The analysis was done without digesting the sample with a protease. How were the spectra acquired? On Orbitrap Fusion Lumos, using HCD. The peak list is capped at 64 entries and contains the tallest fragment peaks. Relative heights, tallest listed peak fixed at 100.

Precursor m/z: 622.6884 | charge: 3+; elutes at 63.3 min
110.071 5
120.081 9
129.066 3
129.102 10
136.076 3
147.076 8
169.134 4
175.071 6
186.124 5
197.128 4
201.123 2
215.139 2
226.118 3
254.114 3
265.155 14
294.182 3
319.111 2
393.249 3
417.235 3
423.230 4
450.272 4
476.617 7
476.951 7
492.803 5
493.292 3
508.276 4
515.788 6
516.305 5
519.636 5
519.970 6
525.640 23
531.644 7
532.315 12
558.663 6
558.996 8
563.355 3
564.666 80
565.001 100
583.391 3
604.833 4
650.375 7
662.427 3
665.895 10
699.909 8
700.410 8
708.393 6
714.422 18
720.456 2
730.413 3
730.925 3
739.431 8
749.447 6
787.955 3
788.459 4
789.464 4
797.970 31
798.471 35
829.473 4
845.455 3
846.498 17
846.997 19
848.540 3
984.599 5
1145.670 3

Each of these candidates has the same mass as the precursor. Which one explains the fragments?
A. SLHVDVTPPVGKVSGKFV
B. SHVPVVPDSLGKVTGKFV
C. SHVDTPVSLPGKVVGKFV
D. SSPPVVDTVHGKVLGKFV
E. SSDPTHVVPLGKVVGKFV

Choice D, SSPPVVDTVHGKVLGKFV. Matched fragment ions of the b and y series: 5 for A, 5 for B, 5 for C, 14 for D and 6 for E.

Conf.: 0.99
Peaks accounted for: 110.071 [Imm-H]; 120.081 [Imm-F]; 147.076 [a2]; 175.071 [b2]; 197.128 [y3 2+]; 254.114 [b3-H2O]; 265.155 [y2]; 294.182 [int(PPV)]; 393.249 [y3]; 450.272 [y4]; 492.803 [y9 2+]; 508.276 [int(PPVVD)]; 532.315 [y15 3+]; 563.355 [y5]; 564.666 [y16 3+]; 565.001 [y16 3+ isotope]; 650.375 [y12 2+]; 662.427 [y6]; 699.909 [y13 2+]; 700.410 [y13 2+ isotope]; 749.447 [y14 2+]; 797.970 [y15 2+]; 798.471 [y15 2+ isotope]; 846.498 [y16 2+]; 846.997 [y16 2+ isotope]; 984.599 [y9]